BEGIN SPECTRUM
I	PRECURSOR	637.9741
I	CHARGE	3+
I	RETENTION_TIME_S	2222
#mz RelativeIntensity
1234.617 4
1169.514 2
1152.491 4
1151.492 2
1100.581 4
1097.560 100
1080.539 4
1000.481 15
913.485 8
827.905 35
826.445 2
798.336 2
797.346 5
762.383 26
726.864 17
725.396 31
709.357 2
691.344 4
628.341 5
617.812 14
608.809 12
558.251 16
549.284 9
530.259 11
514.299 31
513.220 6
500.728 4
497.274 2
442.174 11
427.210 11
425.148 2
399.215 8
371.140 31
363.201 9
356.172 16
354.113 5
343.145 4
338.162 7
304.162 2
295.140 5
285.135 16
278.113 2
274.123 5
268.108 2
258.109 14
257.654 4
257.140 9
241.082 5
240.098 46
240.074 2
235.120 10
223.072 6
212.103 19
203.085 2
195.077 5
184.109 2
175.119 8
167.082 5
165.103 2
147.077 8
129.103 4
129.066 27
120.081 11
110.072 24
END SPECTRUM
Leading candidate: EQMAAFHPSSTPNPLER
Confidence in the match: near certain
Mods: none | Theoretical neutral mass: 1910.8945 Da | Precursor error: +3.1 ppm | Share of listed intensity explained: 77% | From protein: Rho GTPase-activating protein 25 (ARHGAP25, P42331) | Residues: 30-46 | Protein's organism: Homo sapiens | Measured neutral mass: 1910.900 Da | Stretches of unproven order: E1-Q2, P8-S10, P14-L15
Fragment ions:
110.07: immonium H
120.08: immonium F
175.12: y1
184.11: internal-PN-28
203.09: internal-MA
212.10: internal-PN
235.12: internal-HP
240.10: b2-18
241.08: b2-17
257.14: internal-FH-28
257.65: y4^2
258.11: b2
274.12: internal-MAA
285.14: internal-FH
304.16: y2
356.17: internal-AFH
363.20: y6^2
371.14: b3-18
427.21: internal-AAFH
442.17: b4-18
497.27: y4-17
514.30: y4
549.28: y10^2
608.81: y11-18^2
617.81: y11^2
628.34: y5
691.34: y12^2
725.40: y6
726.86: y13^2
762.38: y14^2
797.35: b7-18
826.45: y7
827.91: y15^2
1080.54: y10-17
1097.56: y10
1169.51: b11-18
1234.62: y11

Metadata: Origin (species): Homo sapiens. Precursors were fragmented using HCD.